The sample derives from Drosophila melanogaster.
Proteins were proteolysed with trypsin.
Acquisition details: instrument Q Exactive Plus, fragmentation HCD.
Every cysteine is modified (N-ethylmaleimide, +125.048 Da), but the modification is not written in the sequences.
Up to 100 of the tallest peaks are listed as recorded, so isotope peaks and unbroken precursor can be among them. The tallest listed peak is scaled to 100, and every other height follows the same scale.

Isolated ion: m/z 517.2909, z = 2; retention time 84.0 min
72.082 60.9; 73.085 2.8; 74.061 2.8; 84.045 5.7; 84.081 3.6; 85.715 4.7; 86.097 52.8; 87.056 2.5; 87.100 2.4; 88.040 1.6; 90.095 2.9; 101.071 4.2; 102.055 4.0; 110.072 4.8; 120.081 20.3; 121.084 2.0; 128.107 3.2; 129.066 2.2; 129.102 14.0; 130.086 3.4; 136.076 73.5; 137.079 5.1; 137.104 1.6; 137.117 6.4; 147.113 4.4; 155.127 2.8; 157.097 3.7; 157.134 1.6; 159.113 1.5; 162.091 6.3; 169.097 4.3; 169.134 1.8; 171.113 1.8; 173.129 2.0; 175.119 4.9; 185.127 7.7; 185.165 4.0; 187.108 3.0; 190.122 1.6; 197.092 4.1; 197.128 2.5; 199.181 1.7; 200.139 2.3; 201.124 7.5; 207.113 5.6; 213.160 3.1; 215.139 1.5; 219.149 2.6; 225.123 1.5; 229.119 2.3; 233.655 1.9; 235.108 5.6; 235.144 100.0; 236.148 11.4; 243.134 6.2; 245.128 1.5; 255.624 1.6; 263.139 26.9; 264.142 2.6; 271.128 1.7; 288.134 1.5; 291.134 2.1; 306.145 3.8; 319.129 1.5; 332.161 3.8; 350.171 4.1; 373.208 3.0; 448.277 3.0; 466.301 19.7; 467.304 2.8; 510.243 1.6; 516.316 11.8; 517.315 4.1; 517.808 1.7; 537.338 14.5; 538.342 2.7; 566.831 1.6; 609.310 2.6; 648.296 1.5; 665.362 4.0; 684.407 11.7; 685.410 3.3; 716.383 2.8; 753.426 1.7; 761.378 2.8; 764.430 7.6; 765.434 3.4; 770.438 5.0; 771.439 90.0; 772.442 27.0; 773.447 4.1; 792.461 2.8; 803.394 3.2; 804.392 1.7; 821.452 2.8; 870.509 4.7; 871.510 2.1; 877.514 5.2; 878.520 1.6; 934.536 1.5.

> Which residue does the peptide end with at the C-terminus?
R (arginine).

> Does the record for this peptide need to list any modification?
The answer is yes: a heavy SILAC label on R9.

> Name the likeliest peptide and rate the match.
1. YVSFAPALR[Label:13C(6)15N(4)] 99%

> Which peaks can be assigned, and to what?
185.127 = y1 +R[Label:13C(6)15N(4)], 466.301 = y4 +PAL, 233.655 = y4++, 537.338 = y5 +A, 684.407 = y6 +F, 771.439 = y7 +S, 870.509 = y8 +V, 263.139 = b2 +YV, 350.171 = b3 +S, 753.426 = y7-H2O, 245.128 = b2-H2O, 332.161 = b3-H2O, 235.144 = a2, 159.113 = VS-CO internal, 169.097 = AP internal, 187.108 = VS internal, 207.113 = SF-CO internal, 235.108 = SF internal, 288.134 = SFA-H2O internal, 306.145 = SFA internal, 72.082 = imm(V), 86.097 = imm(L/I), 120.081 = imm(F), 136.076 = imm(Y), 73.085 = imm(V) isotope, 87.100 = imm(L/I) isotope, 121.084 = imm(F) isotope, 137.079 = imm(Y) isotope, 236.148 = a2 isotope, 264.142 = b2 isotope, 467.304 = y4 isotope, 538.342 = y5 isotope, 685.410 = y6 isotope, 772.442 = y7 isotope, 773.447 = y7 2nd isotope, 871.510 = y8 isotope

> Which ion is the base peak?
The peak at m/z 235.144 is assigned to a2, which represents the first 2 residues (YV), charge 1+, minus CO.

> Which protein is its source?
THO complex subunit 5 (thoc5, Q9W1F4), residues 169 to 177.

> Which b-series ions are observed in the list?
b2 and b3.

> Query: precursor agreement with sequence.
Using the theoretical m/z of 517.2889, one obtains an error of +3.9 ppm.